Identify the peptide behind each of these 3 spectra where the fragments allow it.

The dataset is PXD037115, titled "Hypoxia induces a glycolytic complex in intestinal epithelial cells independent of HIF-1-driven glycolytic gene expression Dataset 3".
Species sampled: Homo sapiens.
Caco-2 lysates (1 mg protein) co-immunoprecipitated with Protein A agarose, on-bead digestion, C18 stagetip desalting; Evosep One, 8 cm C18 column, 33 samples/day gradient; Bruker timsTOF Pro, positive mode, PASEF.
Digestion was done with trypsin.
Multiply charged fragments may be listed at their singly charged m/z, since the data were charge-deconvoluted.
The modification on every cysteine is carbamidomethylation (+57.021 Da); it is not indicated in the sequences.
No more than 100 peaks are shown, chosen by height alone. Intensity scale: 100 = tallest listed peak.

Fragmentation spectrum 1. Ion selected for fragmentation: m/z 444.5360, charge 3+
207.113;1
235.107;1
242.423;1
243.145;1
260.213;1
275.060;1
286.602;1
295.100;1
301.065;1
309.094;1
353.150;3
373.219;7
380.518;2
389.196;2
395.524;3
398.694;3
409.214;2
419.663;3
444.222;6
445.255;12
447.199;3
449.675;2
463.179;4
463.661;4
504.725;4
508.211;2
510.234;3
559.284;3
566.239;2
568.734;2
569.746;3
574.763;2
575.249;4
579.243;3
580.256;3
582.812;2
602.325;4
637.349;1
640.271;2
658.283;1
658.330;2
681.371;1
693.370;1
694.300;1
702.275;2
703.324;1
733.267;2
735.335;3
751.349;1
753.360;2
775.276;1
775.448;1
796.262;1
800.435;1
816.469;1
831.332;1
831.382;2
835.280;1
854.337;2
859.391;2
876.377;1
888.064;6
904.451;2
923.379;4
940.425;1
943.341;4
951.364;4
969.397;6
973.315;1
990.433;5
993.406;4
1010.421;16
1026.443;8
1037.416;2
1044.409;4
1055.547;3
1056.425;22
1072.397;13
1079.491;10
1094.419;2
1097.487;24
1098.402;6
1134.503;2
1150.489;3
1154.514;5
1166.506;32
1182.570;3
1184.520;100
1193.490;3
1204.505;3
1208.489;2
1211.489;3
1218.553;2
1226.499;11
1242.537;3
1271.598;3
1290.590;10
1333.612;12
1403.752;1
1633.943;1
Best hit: unidentified

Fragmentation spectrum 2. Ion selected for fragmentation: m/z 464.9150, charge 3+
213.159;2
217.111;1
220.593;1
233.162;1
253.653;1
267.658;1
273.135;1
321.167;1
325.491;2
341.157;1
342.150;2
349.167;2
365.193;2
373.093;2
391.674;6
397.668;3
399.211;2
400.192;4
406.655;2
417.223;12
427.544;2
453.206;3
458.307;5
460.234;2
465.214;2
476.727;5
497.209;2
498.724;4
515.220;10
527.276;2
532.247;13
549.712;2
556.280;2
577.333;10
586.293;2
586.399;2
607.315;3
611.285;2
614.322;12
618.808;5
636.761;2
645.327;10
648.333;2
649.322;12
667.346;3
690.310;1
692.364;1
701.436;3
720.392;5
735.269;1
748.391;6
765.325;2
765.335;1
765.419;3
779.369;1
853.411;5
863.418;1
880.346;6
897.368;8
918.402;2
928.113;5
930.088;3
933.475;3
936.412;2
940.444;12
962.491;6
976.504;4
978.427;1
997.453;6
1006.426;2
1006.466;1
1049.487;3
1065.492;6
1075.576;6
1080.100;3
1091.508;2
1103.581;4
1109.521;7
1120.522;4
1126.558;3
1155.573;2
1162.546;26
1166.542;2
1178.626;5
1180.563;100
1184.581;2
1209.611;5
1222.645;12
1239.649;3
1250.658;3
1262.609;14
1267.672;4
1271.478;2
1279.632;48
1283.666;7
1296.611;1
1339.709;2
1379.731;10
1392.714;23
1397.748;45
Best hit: LVAIVDVIDQNR + a potassium ion in place of a proton (+37.956 Da) (site open) - probable
Ion assignments: y10 = 1180.56, y11 = 1279.63, y10-H2O = 1162.55, prec = 1392.71, y11-NH3 = 1262.61, y4 = 532.25, y3 = 417.22, b6 = 649.32, y5 = 645.33, y4-NH3 = 515.22, y7 = 897.37, y9 = 1109.52, y7-NH3 = 880.35, b7 = 748.39, y8^2 = 498.72, b9 = 976.50, y3-NH3 = 400.19, b2 = 213.16, y9-H2O = 1091.51, y8-H2O = 978.43

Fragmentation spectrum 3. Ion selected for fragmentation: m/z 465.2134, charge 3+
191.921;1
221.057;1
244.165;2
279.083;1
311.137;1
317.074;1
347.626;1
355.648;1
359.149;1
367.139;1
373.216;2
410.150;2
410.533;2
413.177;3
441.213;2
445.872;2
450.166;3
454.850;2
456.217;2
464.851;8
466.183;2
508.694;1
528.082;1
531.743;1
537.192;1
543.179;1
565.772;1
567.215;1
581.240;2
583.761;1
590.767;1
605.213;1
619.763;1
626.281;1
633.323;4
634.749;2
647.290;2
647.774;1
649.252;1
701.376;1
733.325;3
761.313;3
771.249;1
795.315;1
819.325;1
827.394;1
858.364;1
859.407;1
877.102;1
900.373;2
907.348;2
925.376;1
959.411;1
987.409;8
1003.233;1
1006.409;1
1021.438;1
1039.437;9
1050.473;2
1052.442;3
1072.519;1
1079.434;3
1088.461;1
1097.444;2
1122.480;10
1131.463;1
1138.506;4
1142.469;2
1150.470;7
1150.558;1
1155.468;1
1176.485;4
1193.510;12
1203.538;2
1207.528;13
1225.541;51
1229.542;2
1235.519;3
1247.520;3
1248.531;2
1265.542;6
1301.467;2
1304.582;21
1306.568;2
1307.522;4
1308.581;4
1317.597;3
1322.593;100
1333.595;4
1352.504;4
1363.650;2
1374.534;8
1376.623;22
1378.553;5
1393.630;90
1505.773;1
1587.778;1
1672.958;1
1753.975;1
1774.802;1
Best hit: APSVPAAEPEYPK with a calcium ion in place of two protons (+37.947 Da) (unlocalised) - probable
Ion assignments: y12 = 1322.59, prec = 1393.63, y11 = 1225.54, y12-H2O = 1304.58, y11-H2O = 1207.53, a11 = 1122.48, y9 = 1039.44, b10 = 987.41, b11 = 1150.47, y5 = 633.32, y10 = 1138.51, b12 = 1247.52, b8 = 761.31, b12 M+1 = 1248.53, y2 = 244.17, a10 = 959.41, b9 = 858.36